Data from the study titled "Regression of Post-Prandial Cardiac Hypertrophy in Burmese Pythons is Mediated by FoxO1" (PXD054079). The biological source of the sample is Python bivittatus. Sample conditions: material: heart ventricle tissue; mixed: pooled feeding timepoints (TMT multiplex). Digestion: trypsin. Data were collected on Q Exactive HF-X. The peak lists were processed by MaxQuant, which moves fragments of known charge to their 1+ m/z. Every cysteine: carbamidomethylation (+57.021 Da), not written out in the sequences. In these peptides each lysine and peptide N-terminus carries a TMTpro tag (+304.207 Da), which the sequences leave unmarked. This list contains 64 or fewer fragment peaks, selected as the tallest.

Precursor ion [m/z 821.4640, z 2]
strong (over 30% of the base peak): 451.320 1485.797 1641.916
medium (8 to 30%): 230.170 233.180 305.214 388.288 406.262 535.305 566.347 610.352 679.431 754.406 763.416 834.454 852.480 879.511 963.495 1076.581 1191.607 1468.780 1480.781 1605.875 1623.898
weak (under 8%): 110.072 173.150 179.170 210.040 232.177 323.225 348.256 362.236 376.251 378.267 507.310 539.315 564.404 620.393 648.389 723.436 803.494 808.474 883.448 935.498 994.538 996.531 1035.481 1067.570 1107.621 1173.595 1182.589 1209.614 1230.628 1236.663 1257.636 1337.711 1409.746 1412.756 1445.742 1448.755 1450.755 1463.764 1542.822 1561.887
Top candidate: TELDAEIDK
Reliability: near certain
Competing matches: none close
Mods: only the fixed ones
Chemical formula: C59[13C]14H122N12[15N]4O25
Precursor mass error: +1.0 ppm
Intensity explained: 54%
Backbone bonds with an ion: 8 of 8
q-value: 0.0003
Organism: Python bivittatus
Interpreted peaks: intact tag (305.214), a1 (378.267), b1 (406.262), y1 (451.320), a2 (507.310), b2 (535.305), y2 (566.347), a3 (620.393), b3 (648.389), y3 (679.431), b4 (763.416), y4 (808.474), b5 (834.454), y5 (879.511), a6 (935.498), b6 (963.495), y6 (994.538), b7 (1076.581), y7 (1107.621), b8-H2O (1173.595), b8 (1191.607), y8 (1236.663), precursor (1641.916)